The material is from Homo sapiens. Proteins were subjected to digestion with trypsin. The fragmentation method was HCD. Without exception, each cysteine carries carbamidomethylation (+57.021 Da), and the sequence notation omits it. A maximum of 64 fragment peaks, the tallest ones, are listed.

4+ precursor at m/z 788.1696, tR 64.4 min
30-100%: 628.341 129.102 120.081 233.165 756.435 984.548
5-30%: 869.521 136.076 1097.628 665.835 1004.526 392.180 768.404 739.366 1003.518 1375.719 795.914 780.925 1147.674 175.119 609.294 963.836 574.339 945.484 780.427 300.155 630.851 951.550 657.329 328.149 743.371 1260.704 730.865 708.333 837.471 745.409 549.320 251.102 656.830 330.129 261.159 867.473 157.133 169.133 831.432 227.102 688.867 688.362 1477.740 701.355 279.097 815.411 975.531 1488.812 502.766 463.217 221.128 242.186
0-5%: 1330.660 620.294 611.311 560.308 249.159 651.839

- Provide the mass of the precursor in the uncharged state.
  The value is 3148.649 Da, the product of (m/z − 1.00728) and 4.

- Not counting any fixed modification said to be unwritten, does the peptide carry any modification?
  Negative.

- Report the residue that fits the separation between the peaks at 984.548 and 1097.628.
  That is a gap of 113.080, so it matches leucine or isoleucine (L/I) (residue mass 113.084).

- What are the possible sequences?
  {"FLKEERAEPETFLALDYLDIKPINER": 0.99}

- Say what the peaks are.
  120.081 = imm F | 136.076 = imm Y | 175.119 = y1 | 227.102 = internal EP | 233.165 = a2 | 242.186 = internal LK | 251.102 = internal DY-CO | 261.159 = b2 | 279.097 = internal DY | 300.155 = internal ALD | 328.149 = internal PET | 392.180 = internal LDY | 463.217 = internal ALDY | 549.320 = y9++ | 611.311 = y5-NH3 | 628.341 = y5 | 630.851 = y10++ | 656.830 = b11-H2O++ | 657.329 = b11-NH3++ | 665.835 = b11++ | 688.362 = y11++ | 688.867 = y11++ 13C | 730.865 = b12-NH3++ | 739.366 = b12++ | 756.435 = y6 | 780.427 = y13++ | 780.925 = y13++ 13C | 795.914 = b13++ | 831.432 = b14++ | 869.521 = y7 | 945.484 = b16++ | 963.836 = y24+++ | 975.531 = a8 | 984.548 = y8 | 1003.518 = b8 | 1004.526 = b8 13C | 1097.628 = y9 | 1260.704 = y10 | 1330.660 = b11 | 1375.719 = y11 | 1477.740 = b12 | 1488.812 = y12

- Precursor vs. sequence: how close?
  The calculated m/z comes out at 788.1684, for an error of +1.5 ppm.

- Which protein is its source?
  Structural maintenance of chromosomes protein 1B (SMC1B, Q8NDV3), residues 559 to 584.

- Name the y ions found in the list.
  y1, y5, y6, y7, y8, y9, y10, y11, y12, y13 and y24.

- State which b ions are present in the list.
  b2, b8, b11, b12, b13, b14 and b16.